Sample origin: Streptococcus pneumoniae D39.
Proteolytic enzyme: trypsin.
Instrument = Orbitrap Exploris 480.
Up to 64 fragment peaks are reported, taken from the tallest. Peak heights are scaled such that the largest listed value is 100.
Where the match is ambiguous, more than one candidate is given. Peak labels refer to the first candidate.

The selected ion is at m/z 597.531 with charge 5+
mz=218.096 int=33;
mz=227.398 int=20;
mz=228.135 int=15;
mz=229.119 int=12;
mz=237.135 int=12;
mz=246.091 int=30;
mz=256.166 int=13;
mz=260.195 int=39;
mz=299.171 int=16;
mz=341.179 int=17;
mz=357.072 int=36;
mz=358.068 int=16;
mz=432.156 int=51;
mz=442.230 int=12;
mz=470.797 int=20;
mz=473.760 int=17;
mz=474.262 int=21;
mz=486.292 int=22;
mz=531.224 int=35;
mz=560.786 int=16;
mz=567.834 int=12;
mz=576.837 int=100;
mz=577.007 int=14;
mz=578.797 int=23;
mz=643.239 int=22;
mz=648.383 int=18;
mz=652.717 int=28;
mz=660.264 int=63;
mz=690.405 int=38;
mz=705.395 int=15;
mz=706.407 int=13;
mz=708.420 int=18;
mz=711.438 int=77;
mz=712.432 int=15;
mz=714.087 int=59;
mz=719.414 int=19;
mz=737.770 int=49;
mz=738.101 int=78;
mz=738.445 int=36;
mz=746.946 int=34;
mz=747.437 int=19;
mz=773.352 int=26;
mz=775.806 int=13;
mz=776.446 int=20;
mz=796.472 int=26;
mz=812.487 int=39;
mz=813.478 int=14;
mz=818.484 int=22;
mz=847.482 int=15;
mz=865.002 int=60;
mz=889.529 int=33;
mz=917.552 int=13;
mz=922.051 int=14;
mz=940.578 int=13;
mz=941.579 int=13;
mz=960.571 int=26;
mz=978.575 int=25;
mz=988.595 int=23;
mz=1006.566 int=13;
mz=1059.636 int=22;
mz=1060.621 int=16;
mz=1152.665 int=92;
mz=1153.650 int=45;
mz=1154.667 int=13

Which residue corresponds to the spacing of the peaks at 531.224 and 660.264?
Gap of 129.040 observed, consistent with residue mass 129.043 for glutamate (E).

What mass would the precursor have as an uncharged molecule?
Evaluating 5 × (m/z − 1.00728) gives 2982.619 Da.

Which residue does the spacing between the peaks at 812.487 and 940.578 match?
Observed 128.091, residue mass 128.095, matched to lysine (K).

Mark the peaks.
260.195 y2, 486.292 y4, 711.438 y6, 812.487 y7, 940.578 y8, 470.797 y8++, 1152.665 y10, 576.837 y10++, 746.946 y14++, 796.472 y15++, 865.002 y16++, 577.007 y16+++, 978.575 y18++, 652.717 y18+++, 690.405 y19+++, 714.087 y20+++, 737.770 y21+++, 818.484 y23+++, 246.091 b2, 432.156 b4, 531.224 b5, 660.264 b6, 773.352 b7, 567.834 y10-H2O++, 643.239 b6-NH3, 218.096 a2, 228.135 int(IN), 229.119 int(VE), 237.135 int(HV), 256.166 int(LAA), 299.171 int(AIN), 442.230 int(PDKT), 738.101 y21+++ isotope, 941.579 y8 isotope

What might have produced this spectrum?
NMADVELAAINIHVAGIVPDKTPKPELK
Confidence in the match: high, 99%

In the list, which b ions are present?
b2, b4, b5, b6 and b7.

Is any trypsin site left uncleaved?
After K21; 1 in total.